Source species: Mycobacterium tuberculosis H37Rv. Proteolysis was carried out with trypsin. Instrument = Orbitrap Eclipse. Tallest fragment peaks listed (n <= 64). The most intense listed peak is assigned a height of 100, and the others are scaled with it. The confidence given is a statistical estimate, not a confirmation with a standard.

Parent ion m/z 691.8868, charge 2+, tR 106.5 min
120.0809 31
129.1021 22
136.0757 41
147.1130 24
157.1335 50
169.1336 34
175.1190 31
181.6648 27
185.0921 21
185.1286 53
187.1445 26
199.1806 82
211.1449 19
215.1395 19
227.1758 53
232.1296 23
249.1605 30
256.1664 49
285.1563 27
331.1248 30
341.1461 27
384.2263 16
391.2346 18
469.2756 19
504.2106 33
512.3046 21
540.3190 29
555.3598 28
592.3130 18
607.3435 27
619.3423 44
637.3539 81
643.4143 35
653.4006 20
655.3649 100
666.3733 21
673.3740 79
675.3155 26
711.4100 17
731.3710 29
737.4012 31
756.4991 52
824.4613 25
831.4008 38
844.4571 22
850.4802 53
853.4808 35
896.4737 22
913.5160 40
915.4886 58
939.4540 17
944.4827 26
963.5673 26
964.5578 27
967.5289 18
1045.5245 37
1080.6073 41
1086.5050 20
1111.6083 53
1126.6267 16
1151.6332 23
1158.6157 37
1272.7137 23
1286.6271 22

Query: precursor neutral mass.
The value is 1381.759 Da, the product of (m/z − 1.00728) and 2.

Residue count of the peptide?
Number of residues: 17.

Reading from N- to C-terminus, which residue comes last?
G, that is, glycine.

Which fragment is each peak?
232.1296 [y3+ +VGG] | 185.1286 [b2+ +AL] | 256.1664 [b3+ +A] | 384.2263 [b5+ +AG] | 540.3190 [b7+ +GV] | 653.4006 [b8+ +L] | 853.4808 [b10+ +AE] | 1080.6073 [b13+ +LGG] | 1151.6332 [b14+ +A] | 285.1563 [y4-H2O+] | 157.1335 [a2+]

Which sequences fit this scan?
ALAAGGVLAELGGAVGG, 99%
Probably mixed in: LLAPNEYIITLGVHDFEK (3+), giving 147.1130 [y1+] | 227.1758 [b2+] | 675.3155 [y5+] | 831.4008 [y7+] | 944.4827 [y8+] | 1158.6157 [y10+]